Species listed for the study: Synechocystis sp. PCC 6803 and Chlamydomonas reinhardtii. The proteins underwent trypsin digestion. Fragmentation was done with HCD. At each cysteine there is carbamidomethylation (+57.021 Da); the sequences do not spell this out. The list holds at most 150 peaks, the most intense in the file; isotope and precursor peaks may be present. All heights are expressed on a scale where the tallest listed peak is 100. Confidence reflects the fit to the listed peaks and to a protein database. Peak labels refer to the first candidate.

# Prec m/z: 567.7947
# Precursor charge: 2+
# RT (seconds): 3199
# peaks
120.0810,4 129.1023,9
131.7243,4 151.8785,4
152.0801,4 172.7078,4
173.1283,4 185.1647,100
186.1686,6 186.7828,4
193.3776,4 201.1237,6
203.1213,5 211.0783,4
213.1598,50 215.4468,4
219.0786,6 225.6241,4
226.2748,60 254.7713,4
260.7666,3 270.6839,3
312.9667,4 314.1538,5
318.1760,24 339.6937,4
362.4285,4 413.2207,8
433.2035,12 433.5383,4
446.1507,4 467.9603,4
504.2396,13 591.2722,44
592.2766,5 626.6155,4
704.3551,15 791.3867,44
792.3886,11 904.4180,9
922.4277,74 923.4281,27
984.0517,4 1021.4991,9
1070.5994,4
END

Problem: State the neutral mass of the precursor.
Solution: 1133.575 Da, the result of (m/z minus 1.00728) times 2.

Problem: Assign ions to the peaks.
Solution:
318.1760	y3 +GNK
433.2035	y4 +D
504.2396	y5 +A
591.2722	y6 +S
704.3551	y7 +I
791.3867	y8 +S
922.4277	y9 +M
1021.4991	y10 +V
213.1598	b2 +LV
129.1023	y1-H2O
904.4180	y9-H2O
413.2207	b4-H2O
185.1647	a2
173.1283	int(SI-CO)
201.1237	int(SI)
219.0786	int(MS)
186.1686	a2 isotope
592.2766	y6 isotope
792.3886	y8 isotope
923.4281	y9 isotope

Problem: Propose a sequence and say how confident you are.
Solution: LVMSISADGNK (99%)

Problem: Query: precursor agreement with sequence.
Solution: Error -0.2 ppm vs. calculated m/z 567.7948.

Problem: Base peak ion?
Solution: m/z 185.1647 = a2; the first 2 residues (LV), charge 1+, minus CO.